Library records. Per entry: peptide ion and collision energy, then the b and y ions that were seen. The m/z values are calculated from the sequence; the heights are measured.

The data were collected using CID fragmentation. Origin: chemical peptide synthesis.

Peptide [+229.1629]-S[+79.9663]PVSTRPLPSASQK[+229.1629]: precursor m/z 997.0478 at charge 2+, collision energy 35
<pre>
- {376.276, 0.31} (y1)
- {397.169, 0.10} (b1)
- {480.290, 0.04} (y7²⁺)
- {504.334, 0.06} (y2)
- {517.765, 0.03} (b7²⁺)
- {574.307, 0.02} (b8²⁺)
- {591.366, 0.06} (y3)
- {593.290, 0.09} (b3)
- {606.867, 0.03} (y9²⁺)
- {622.834, 0.01} (b9²⁺)
- {657.391, 0.04} (y10²⁺)
- {662.403, 0.08} (y4)
- {666.350, 0.05} (b10²⁺)
- {680.322, 0.05} (b4)
- {700.907, 0.06} (y11²⁺)
- {745.384, 0.09} (b12²⁺)
- {749.435, 0.06} (y5)
- {750.441, 0.04} (y12²⁺)
- {781.369, 0.06} (b5)
- {798.967, 1.00} (y13²⁺)
- {809.414, 0.22} (b13²⁺)
- {846.488, 0.19} (y6)
- {937.471, 0.18} (b6)
- {959.572, 0.09} (y7)
- {1034.523, 0.03} (b7)
- {1056.625, 0.28} (y8)
- {1147.607, 0.07} (b8)
- {1212.726, 0.08} (y9)
- {1244.660, 0.01} (b9)
- {1313.774, 0.12} (y10)
- {1400.806, 0.12} (y11)
- {1489.761, 0.02} (b12)
- {1499.874, 0.01} (y12)
- {1596.927, 0.18} (y13)
- {1617.820, 0.04} (b13)
</pre>

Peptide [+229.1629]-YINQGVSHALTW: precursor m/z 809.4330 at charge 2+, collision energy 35
<pre>
- {306.145, 0.02} (y2)
- {393.234, 0.02} (b1)
- {490.266, 0.01} (y4)
- {506.318, 0.03} (b2)
- {556.778, 0.07} (y10²⁺)
- {564.804, 0.36} (b8²⁺)
- {600.322, 1.00} (b9²⁺)
- {620.361, 0.04} (b3)
- {627.325, 0.05} (y5)
- {656.864, 0.99} (b10²⁺)
- {707.388, 0.44} (b11²⁺)
- {714.357, 0.09} (y6)
- {748.419, 0.05} (b4)
- {870.447, 0.02} (y8)
- {904.509, 0.22} (b6)
- {991.541, 0.15} (b7)
- {1112.548, 0.01} (y10)
- {1128.600, 0.06} (b8)
- {1199.637, 0.03} (b9)
- {1225.632, 0.01} (y11)
- {1312.721, 0.02} (b10)
</pre>

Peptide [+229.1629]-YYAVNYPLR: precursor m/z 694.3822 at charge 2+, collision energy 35
<pre>
- {331.685, 0.04} (y5²⁺)
- {385.256, 0.16} (y3)
- {393.234, 0.50} (b1)
- {416.737, 0.01} (y7²⁺)
- {548.319, 0.18} (y4)
- {556.297, 0.41} (b2)
- {627.334, 0.51} (b3)
- {662.362, 0.35} (y5)
- {726.402, 0.38} (b4)
- {761.430, 0.26} (y6)
- {832.468, 0.51} (y7)
- {840.445, 0.83} (b5)
- {995.531, 1.00} (y8)
- {1003.509, 0.94} (b6)
- {1100.561, 0.04} (b7)
- {1213.646, 0.31} (b8)
</pre>

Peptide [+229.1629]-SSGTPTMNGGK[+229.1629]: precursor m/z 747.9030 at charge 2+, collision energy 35
<pre>
- {317.202, 0.07} (b1)
- {368.205, 0.02} (y5²⁺)
- {376.276, 0.14} (y1)
- {404.234, 0.11} (b2)
- {433.297, 0.07} (y2)
- {461.256, 0.20} (b3)
- {467.255, 0.08} (y7²⁺)
- {490.319, 0.21} (y3)
- {517.779, 0.20} (y8²⁺)
- {546.289, 0.02} (y9²⁺)
- {562.303, 0.59} (b4)
- {589.805, 0.02} (y10²⁺)
- {604.362, 0.24} (y4)
- {735.402, 0.20} (y5)
- {760.404, 0.05} (b6)
- {836.450, 0.04} (y6)
- {891.444, 0.07} (b7)
- {933.503, 1.00} (y7)
- {1005.487, 0.13} (b8)
- {1034.550, 0.08} (y8)
- {1062.509, 0.02} (b9)
- {1091.572, 0.13} (y9)
- {1119.530, 0.09} (b10)
- {1178.604, 0.08} (y10)
</pre>

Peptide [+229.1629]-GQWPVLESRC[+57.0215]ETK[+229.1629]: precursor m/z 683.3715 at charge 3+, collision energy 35
<pre>
- {287.192, 0.04} (b1)
- {303.687, 0.02} (y3²⁺)
- {376.276, 0.12} (y1)
- {383.702, 0.01} (y4²⁺)
- {415.250, 0.14} (b2)
- {461.753, 0.02} (y5²⁺)
- {477.323, 0.23} (y2)
- {505.269, 1.00} (y6²⁺)
- {569.790, 0.04} (y7²⁺)
- {601.330, 0.27} (b3)
- {606.366, 0.10} (y3)
- {626.332, 0.06} (y8²⁺)
- {641.859, 0.11} (b9²⁺)
- {675.866, 0.02} (y9²⁺)
- {698.382, 0.02} (b4)
- {721.874, 0.04} (b10²⁺)
- {724.392, 0.34} (y10²⁺)
- {766.397, 0.21} (y4)
- {786.396, 0.26} (b11²⁺)
- {797.451, 0.17} (b5)
- {817.432, 0.21} (y11²⁺)
- {836.919, 0.06} (b12²⁺)
- {881.461, 0.12} (y12²⁺)
- {910.535, 0.30} (b6)
- {922.498, 0.01} (y5)
- {1009.530, 0.03} (y6)
- {1039.577, 0.33} (b7)
- {1126.609, 0.02} (b8)
- {1138.572, 0.01} (y7)
- {1447.778, 0.02} (y10)
</pre>

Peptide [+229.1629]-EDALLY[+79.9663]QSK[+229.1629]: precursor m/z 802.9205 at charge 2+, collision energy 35
<pre>
- {359.213, 0.15} (b1)
- {376.276, 0.17} (y1)
- {463.308, 0.16} (y2)
- {474.240, 1.00} (b2)
- {545.277, 0.34} (b3)
- {591.366, 0.16} (y3)
- {658.361, 0.42} (b4)
- {771.445, 0.35} (b5)
- {834.396, 0.29} (y4)
- {947.480, 0.38} (y5)
- {1014.475, 0.16} (b6)
- {1060.564, 0.30} (y6)
- {1131.601, 0.76} (y7)
- {1142.533, 0.11} (b7)
- {1229.565, 0.06} (b8)
- {1246.628, 0.14} (y8)
</pre>

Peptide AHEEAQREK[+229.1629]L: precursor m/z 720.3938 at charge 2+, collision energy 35
<pre>
- {338.146, 0.23} (b3)
- {411.696, 0.09} (b7²⁺)
- {467.188, 0.14} (b4)
- {487.303, 0.91} (y6²⁺)
- {489.360, 0.59} (y2)
- {551.825, 1.00} (y7²⁺)
- {616.346, 0.05} (y8²⁺)
- {618.402, 0.50} (y3)
- {654.847, 0.82} (b9²⁺)
- {666.284, 0.27} (b6)
- {684.875, 0.73} (y9²⁺)
- {774.503, 0.09} (y4)
- {822.385, 0.18} (b7)
- {902.562, 0.09} (y5)
- {951.428, 0.27} (b8)
- {973.599, 0.32} (y6)
- {1102.642, 0.27} (y7)
- {1231.684, 0.18} (y8)
</pre>

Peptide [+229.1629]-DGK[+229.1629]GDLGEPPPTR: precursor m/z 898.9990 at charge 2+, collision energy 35
<pre>
- {345.197, 0.04} (b1)
- {373.219, 0.03} (y3)
- {470.272, 0.03} (y4)
- {551.319, 0.02} (b7²⁺)
- {567.325, 1.00} (y5)
- {664.367, 0.02} (b9²⁺)
- {726.904, 0.98} (y12²⁺)
- {753.389, 0.02} (y7)
- {759.477, 0.03} (b3)
- {811.943, 0.02} (b12²⁺)
- {816.498, 0.03} (b4)
- {866.473, 0.46} (y8)
- {931.525, 0.45} (b5)
- {981.500, 0.01} (y9)
- {1038.521, 0.03} (y10)
- {1044.609, 0.03} (b6)
- {1101.630, 0.05} (b7)
- {1230.673, 0.78} (b8)
- {1327.726, 0.02} (b9)
- {1452.801, 0.07} (y12)
- {1622.879, 0.02} (b12)
</pre>

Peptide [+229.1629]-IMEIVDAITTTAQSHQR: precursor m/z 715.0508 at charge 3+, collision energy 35
<pre>
- {303.178, 0.16} (y2)
- {328.167, 0.05} (y5²⁺)
- {343.254, 0.06} (b1)
- {363.686, 0.04} (y6²⁺)
- {414.210, 0.08} (y7²⁺)
- {440.236, 0.19} (y3)
- {464.733, 0.19} (y8²⁺)
- {474.295, 0.08} (b2)
- {515.257, 0.30} (y9²⁺)
- {527.268, 0.48} (y4)
- {571.799, 0.10} (y10²⁺)
- {603.337, 0.81} (b3)
- {607.318, 0.16} (y11²⁺)
- {655.327, 0.56} (y5)
- {664.831, 0.08} (y12²⁺)
- {716.421, 0.02} (b4)
- {726.364, 0.63} (y6)
- {770.908, 0.05} (y14²⁺)
- {815.490, 0.23} (b5)
- {827.412, 0.66} (y7)
- {835.429, 0.01} (y15²⁺)
- {900.949, 0.07} (y16²⁺)
- {920.987, 0.13} (b15²⁺)
- {928.460, 0.65} (y8)
- {930.517, 0.54} (b6)
- {985.017, 0.27} (b16²⁺)
- {1001.554, 1.00} (b7)
- {1029.507, 0.81} (y9)
- {1114.638, 0.36} (b8)
- {1142.591, 0.08} (y10)
- {1213.628, 0.04} (y11)
- {1215.686, 0.09} (b9)
- {1316.733, 0.01} (b10)
- {1328.655, 0.02} (y12)
</pre>